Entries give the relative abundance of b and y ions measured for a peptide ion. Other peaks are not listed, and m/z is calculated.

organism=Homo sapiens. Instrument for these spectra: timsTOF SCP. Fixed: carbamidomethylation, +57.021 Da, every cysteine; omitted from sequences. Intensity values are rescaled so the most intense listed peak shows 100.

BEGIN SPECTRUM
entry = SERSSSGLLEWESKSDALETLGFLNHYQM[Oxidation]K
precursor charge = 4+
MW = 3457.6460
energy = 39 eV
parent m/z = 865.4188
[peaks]
402.696  100 [b8++] / 459.238  86 [b9++] / 460.215  49 [b4] / 585.270  51 [y4] / 633.819  48 [y10++] / 634.279  47 [b6] / 691.301  35 [b7] / 840.924  50 [y14++] / 889.913  61 [b16++] / 917.469  11 [b9] /
949.456  12 [y7] / 1046.495  53 [b19++] / 1046.511  28 [b10] / 1049.517  54 [y18++] / 1097.019  36 [b20++] / 1114.039  62 [y19++] / 1182.072  37 [b22++]
END SPECTRUM

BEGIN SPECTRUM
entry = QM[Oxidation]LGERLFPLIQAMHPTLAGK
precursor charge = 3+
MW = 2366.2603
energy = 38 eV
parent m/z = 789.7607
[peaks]
362.211  65 [y7++] / 389.185  23 [b3] / 489.303  57 [y5] / 527.279  65 [y10++] / 544.781  42 [b9++] / 583.821  25 [y11++] / 586.356  61 [y6] / 601.324  47 [b10++] / 657.866  81 [b11++] / 721.895  100 [b12++] /
723.415  40 [y7] / 757.413  77 [b13++] / 854.455  47 [y8] / 925.492  42 [y9] / 991.503  61 [b8] / 1046.590  65 [y19++] / 1053.551  25 [y10] / 1166.635  40 [y11]
END SPECTRUM

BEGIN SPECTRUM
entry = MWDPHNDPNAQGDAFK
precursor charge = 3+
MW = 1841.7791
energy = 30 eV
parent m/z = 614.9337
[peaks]
294.181  30 [y2] / 318.127  49 [b2] / 365.218  27 [y3] / 391.158  32 [b6++] / 425.706  28 [y8++] / 433.154  28 [b3] / 448.671  34 [b7++] / 474.233  32 [y9++] / 480.245  40 [y4] / 497.198  47 [b8++] /
530.207  28 [b4] / 531.746  31 [y10++] / 537.267  40 [y5] / 554.219  51 [b9++] / 589.738  38 [b10++] / 653.767  19 [b11++] / 657.297  40 [y12++] / 665.325  57 [y6] / 667.266  17 [b5] / 705.823  100 [y13++] /
736.362  15 [y7] / 739.791  28 [b13++] / 763.337  94 [y14++] / 781.309  33 [b6] / 848.844  21 [b15++] / 850.405  49 [y8] / 856.377  51 [y15++] / 896.336  23 [b7] / 947.458  46 [y9] / 993.388  14 [b8] /
1062.485  22 [y10] / 1107.431  20 [b9] / 1176.528  27 [y11]
END SPECTRUM

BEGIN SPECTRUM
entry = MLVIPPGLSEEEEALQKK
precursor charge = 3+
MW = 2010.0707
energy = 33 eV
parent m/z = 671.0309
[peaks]
245.132  18 [b2] / 275.208  29 [y2] / 344.200  100 [b3] / 358.719  10 [y6++] / 403.266  29 [y3] / 457.284  24 [b4] / 587.388  23 [y5] / 595.799  27 [y10++] / 716.430  10 [y6] / 729.378  33 [y13++] /
777.904  84 [y14++] / 834.446  43 [y15++] / 845.473  15 [y7] / 883.980  32 [y16++] / 1103.558  21 [y9]
END SPECTRUM

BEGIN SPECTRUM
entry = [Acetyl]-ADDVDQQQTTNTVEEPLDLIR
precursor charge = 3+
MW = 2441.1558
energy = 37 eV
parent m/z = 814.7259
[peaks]
229.082  32 [b2] / 288.203  24 [y2] / 344.109  100 [b3] / 363.729  34 [y6++] / 401.287  38 [y3] / 443.177  76 [b4] / 492.772  30 [y8++] / 516.314  15 [y4] / 542.306  29 [y9++] / 558.204  15 [b5] /
592.830  42 [y10++] / 629.398  11 [y5] / 686.263  10 [b6] / 700.375  9 [y12++] / 726.451  42 [y6] / 750.899  22 [y13++] / 814.321  28 [b7] / 814.928  3 [y14++] / 855.493  28 [y7] / 878.957  23 [y15++] /
942.380  21 [b8] / 942.987  22 [y16++] / 984.536  62 [y8] / 1000.500  30 [y17++] / 1043.428  15 [b9] / 1083.604  30 [y9] / 1184.652  5 [y10] / 1298.695  11 [y11]
END SPECTRUM